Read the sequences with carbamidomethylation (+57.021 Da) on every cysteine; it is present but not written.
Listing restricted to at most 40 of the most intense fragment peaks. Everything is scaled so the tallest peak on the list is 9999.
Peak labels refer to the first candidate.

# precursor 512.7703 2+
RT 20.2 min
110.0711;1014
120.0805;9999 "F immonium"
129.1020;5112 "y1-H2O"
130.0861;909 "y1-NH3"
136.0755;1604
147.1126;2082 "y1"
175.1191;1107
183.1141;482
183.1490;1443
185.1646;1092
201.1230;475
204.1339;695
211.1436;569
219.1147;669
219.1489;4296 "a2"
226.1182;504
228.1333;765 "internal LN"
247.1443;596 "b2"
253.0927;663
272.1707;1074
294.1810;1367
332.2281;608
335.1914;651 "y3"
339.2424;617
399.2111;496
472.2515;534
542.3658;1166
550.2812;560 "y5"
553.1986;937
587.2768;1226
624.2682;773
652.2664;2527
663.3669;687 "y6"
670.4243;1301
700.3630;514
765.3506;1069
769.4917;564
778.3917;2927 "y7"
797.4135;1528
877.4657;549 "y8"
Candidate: FVDLNTTSK - 0.99
Error: +2.3 ppm
Matched intensity: 52%
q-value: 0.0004
Measured neutral mass: 1023.526 Da
Further peaks fit a co-eluting peptide: DHGEGGVIVGAPLKGK/3 at m/z 511.95, with y2 204.1339, b2 253.0927, y3 332.2281, y5 542.3658, b6 553.1986, b7 652.2664, y7 670.4243, b8 765.3506, y8 769.4917

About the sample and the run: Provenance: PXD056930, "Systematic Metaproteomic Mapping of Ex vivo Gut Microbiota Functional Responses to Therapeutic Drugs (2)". Sample conditions: organism: human gut metagenome; material: feces (ex vivo cultured gut microbiota). The proteins were cleaved with trypsin. MS/MS on Orbitrap Exploris 480, fragmentation by HCD.